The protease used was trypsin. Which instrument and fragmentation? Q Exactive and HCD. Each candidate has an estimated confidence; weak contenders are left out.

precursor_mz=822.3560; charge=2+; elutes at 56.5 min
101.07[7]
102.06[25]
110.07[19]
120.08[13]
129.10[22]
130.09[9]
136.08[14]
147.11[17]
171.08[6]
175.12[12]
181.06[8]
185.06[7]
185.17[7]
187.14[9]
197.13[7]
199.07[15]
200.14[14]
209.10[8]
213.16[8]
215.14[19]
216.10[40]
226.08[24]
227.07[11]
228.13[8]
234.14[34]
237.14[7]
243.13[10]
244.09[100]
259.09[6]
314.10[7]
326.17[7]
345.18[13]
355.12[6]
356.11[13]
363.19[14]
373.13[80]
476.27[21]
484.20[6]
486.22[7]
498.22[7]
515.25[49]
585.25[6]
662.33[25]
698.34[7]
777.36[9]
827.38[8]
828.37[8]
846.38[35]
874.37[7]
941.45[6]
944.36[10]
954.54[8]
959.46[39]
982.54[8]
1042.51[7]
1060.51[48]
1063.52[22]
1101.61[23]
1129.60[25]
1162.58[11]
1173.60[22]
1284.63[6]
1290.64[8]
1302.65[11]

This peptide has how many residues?
It contains 14 residues.

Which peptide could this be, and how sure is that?
NEELTLS[Phospho]DGELESK (very high)

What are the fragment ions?
147.11: y1, 234.14: y2, 363.19: y3, 476.27: y4, 662.33: y6, 777.36: y7, 944.36: y8, 244.09: b2, 373.13: b3, 486.22: b4, 129.10: y1-H2O, 130.09: y1-NH3, 345.18: y3-H2O, 846.38: y8-H3PO4, 959.46: y9-H3PO4, 1060.51: y10-H3PO4, 1173.60: y11-H3PO4, 1302.65: y12-H3PO4, 226.08: b2-H2O, 227.07: b2-NH3, 355.12: b3-H2O, 356.11: b3-NH3, 216.10: a2, 187.14: int(LT-CO), 197.13: int(LT-H2O), 215.14: int(LT), 243.13: int(EL), 259.09: int(EE), 102.06: immonium E

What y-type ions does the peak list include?
y1, y2, y3, y4, y6, y7 and y8.

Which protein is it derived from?
LD24714p (Prp40, Q9VQK5), residues 779 to 792.